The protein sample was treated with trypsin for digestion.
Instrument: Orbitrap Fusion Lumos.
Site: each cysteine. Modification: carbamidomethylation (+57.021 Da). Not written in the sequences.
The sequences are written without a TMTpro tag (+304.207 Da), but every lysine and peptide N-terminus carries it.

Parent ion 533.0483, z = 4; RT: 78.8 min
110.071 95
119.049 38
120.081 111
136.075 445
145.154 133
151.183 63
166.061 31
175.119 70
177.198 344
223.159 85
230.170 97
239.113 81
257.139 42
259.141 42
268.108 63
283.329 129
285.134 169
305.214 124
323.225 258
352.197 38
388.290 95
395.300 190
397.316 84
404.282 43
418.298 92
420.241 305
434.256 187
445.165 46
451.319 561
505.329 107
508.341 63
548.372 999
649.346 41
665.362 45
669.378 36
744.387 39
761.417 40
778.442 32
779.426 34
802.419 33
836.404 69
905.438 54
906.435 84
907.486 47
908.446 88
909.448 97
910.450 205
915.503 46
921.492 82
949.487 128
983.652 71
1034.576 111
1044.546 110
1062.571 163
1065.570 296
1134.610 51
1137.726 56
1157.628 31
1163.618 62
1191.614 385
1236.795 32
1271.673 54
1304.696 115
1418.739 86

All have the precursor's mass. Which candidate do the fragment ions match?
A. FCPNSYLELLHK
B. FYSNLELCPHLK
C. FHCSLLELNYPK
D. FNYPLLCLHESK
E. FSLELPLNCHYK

Answer: C, FHCSLLELNYPK. The matched b and y ions number 2 for A, 1 for B, 8 for C, 1 for D and 1 for E.

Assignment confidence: secure, 99%
Peak annotations:
* 110.071 = immonium H
* 120.081 = immonium F
* 136.075 = immonium Y
* 305.214 = whole tag
* 451.319 = y1
* 548.372 = y2
* 836.404 = b4
* 921.492 = a5
* 949.487 = b5
* 1034.576 = a6
* 1062.571 = b6
* 1163.618 = a7
* 1191.614 = b7
* 1304.696 = b8
* 1418.739 = b9